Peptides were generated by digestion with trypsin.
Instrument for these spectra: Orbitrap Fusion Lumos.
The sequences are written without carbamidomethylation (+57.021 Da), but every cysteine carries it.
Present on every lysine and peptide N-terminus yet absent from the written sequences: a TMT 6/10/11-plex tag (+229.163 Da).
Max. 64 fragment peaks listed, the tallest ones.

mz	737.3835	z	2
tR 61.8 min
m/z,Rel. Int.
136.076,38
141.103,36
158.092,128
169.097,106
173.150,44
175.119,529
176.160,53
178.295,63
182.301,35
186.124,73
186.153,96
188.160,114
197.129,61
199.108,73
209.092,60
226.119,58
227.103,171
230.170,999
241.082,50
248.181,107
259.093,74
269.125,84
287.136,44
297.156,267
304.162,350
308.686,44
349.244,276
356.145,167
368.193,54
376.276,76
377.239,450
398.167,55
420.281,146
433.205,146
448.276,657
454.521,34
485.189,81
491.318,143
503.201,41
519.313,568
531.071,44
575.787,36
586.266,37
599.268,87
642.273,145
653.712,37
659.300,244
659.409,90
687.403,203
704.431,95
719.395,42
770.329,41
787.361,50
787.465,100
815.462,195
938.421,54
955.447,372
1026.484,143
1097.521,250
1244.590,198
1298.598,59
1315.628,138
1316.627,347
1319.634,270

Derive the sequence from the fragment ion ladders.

Neutral precursor mass: 1472.752 Da, from m/z 737.3835 at charge 2+.

With water plus a proton (19.018) as the starting point, the y ladder from the C-terminus reads:
y1 175.119: +156.101 = R
y2 304.162: +129.043 = E
y3 433.205: +129.043 = E
y5 659.300: +226.095 = maybe E + P; order not shown
y6 787.361: +128.061 = Q
y8 955.447: +168.086 = maybe A + P; order not shown
y9 1026.484: +71.037 = A
y10 1097.521: +71.037 = A
Between the last y ion and the whole peptide (MH+): 376.24 = F with the terminal +229.16

For the b series, read from the N-terminus and start from a proton (1.007):
b1 377.239: +376.232 = F with the terminal +229.16
b2 448.276: +71.037 = A
b3 519.313: +71.037 = A
b5 687.403: +168.090 = maybe A + P; order not shown
b6 815.462: +128.059 = Q

Putting the steps together: FAA[gap 168.090]Q[gap 226.095]EER. This is not a full sequence.

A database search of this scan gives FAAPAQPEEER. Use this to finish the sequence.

168.090: PA, 168.090 by calculation
226.095: PE, 226.095 by calculation
The peptide's calculated mass is 1472.746 Da.

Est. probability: 0.99
Peak labels:
| m/z | ion |
|---|---|
| 141.103 | internal AP-CO |
| 158.092 | y1-NH3 |
| 169.097 | internal AP |
| 175.119 | y1 |
| 199.108 | internal PE-CO |
| 209.092 | internal PE-H2O |
| 226.119 | internal QP |
| 227.103 | internal PE |
| 230.170 | tag ion |
| 241.082 | internal EE-H2O |
| 259.093 | internal EE |
| 287.136 | y2-NH3 |
| 297.156 | internal PAQ |
| 304.162 | y2 |
| 349.244 | a1 |
| 356.145 | internal PEE |
| 368.193 | internal APAQ |
| 377.239 | b1 |
| 420.281 | a2 |
| 433.205 | y3 |
| 448.276 | b2 |
| 485.189 | internal PEEE |
| 491.318 | a3 |
| 519.313 | b3 |
| 642.273 | y5-NH3 |
| 659.300 | y5 |
| 659.409 | a5 |
| 687.403 | b5 |
| 770.329 | y6-NH3 |
| 787.361 | y6 |
| 787.465 | a6 |
| 815.462 | b6 |
| 938.421 | y8-NH3 |
| 955.447 | y8 |
| 1026.484 | y9 |
| 1097.521 | y10 |